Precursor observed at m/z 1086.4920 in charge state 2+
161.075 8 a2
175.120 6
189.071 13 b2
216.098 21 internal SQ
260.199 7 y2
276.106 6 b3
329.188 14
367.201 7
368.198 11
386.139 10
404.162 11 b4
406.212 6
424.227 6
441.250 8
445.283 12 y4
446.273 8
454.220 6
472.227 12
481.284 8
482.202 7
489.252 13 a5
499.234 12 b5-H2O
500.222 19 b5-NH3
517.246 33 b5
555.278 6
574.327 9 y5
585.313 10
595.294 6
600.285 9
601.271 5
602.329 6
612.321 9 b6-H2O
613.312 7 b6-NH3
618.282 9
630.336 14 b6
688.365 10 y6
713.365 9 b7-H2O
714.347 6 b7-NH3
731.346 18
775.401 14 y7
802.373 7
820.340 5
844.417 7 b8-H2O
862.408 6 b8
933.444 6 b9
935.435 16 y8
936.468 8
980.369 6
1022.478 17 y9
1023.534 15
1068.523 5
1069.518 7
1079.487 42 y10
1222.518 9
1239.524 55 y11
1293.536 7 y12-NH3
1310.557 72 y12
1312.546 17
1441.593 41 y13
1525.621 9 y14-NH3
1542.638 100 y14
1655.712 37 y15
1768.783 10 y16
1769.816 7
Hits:
- GMSQLITMAC(cam)GSC(cam)SNENALK	very strong, 99%
Mods: carbamidomethylation on C10 and carbamidomethylation on C13 | Molecular formula: C85H146N26O32S4 | Bond coverage: 16 of 19 | Protein match: 4-aminobutyrate aminotransferase, mitochondrial (ABAT, P80404) | Location: 154-173 | Species: Homo sapiens | Observed mass: 2170.969 Da | Order not shown by the fragments: G1-M2, N17-A18, L19-K20

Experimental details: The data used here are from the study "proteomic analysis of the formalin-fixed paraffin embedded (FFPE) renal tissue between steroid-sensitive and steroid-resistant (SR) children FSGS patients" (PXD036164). Sample: Homo sapiens. The sample: material: kidney biopsy, formalin-fixed paraffin-embedded; clinical group: focal segmental glomerulosclerosis (children). Proteolytic enzyme: trypsin. Acquisition details: instrument Q Exactive HF, fragmentation HCD.